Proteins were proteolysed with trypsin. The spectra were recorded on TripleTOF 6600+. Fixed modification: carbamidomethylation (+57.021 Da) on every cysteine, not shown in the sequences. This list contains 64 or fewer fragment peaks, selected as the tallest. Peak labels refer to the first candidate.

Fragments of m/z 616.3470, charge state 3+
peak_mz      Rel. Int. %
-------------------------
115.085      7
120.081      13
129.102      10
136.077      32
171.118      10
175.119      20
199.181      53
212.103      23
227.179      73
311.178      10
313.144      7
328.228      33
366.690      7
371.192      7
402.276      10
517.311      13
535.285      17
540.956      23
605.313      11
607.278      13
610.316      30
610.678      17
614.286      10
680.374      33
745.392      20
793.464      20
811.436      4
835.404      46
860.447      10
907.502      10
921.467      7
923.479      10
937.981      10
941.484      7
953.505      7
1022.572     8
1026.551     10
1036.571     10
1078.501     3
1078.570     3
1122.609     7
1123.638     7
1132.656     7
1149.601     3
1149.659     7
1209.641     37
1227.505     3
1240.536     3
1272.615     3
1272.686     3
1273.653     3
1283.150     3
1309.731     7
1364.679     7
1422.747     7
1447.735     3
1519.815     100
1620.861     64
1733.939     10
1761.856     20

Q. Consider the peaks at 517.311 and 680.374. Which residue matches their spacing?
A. Subtraction gives 163.063, which matches the residue mass of tyrosine (Y) (163.063).

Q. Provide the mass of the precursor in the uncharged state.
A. Take the m/z, subtract 1.00728, multiply what remains by 3, and you get 1846.019 Da.

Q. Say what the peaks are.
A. y1 +R 175.119 | y3 +VK 402.276 | y4 +D 517.311 | y5 +Y 680.374 | y6 +L 793.464 | y9 +TDL 1122.609 | y10 +S 1209.641 | y12 +NV 1422.747 | y13 +P 1519.815 | y14 +T 1620.861 | y14+++ 540.956 | y15 +L 1733.939 | b2 +IL 227.179 | b3 +T 328.228 | b9 941.484 | b9-H2O 923.479 | b10-H2O 1036.571 | b11-H2O 1149.659 | a2 199.181 | precursor-NH3+++ 610.678 | int PN 212.103 | imm Y 136.077

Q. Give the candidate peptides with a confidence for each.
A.
* ILTPNVSTDLLYDVKR - 99%